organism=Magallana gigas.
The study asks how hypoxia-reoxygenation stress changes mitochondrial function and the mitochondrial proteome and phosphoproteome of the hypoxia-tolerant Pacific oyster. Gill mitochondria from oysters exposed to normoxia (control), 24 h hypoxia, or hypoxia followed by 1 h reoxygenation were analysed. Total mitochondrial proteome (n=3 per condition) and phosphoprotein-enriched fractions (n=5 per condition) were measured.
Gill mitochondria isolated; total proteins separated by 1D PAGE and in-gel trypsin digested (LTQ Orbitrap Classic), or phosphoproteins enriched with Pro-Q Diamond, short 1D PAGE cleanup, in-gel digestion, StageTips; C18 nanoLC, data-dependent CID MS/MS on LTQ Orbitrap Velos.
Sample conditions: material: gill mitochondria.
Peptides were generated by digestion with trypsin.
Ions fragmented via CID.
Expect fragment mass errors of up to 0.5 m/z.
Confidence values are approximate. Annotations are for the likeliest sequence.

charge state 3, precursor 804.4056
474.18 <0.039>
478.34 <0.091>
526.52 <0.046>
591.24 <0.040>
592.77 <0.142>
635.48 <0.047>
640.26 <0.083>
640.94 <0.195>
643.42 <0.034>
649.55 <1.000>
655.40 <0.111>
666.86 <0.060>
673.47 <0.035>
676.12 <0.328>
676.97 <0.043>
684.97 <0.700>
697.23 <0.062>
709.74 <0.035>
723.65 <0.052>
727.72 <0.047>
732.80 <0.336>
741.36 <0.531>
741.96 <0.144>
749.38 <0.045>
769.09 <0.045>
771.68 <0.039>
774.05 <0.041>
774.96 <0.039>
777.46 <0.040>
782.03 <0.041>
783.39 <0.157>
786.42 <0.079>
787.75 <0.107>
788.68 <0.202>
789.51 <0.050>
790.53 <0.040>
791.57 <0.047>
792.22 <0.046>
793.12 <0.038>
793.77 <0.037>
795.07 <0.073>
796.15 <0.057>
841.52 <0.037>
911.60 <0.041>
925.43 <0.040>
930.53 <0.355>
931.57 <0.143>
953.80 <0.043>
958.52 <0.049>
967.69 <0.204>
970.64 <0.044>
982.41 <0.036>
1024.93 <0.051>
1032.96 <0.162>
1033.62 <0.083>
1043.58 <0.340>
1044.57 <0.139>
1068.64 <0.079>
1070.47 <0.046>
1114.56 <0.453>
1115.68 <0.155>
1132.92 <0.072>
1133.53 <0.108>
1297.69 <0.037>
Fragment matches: 478.34 is y4; 591.24 is y5; 930.53 is y8; 1043.58 is y9; 1114.56 is y10; 771.68 is y14^2; 655.40 is b5; 1070.47 is b9; 592.77 is b10^2; 1297.69 is b11; 649.55 is b11^2; 684.97 is b12^2; 741.36 is b13^2; 967.69 is b17^2; 1032.96 is b18^2; 1068.64 is b19^2; 1133.53 is b20^2; 783.39 is y7-H2O; 982.41 is b8-NH3; 640.26 is b11-H2O^2; 676.12 is b12-H2O^2; 931.57 is y8 M+1; 1044.57 is y9 M+1; 1115.68 is y10 M+1
Suggested sequence: M[Oxidation]HQLENTEANIALEPLLMAEK
Match confidence: 99%
Competing matches: -
Chemical formula: C103H171N27O35S2 | Mass error: +3.2 ppm | Cleavages seen: 12 of 20 | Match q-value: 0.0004 | Observed mass: 2410.195 Da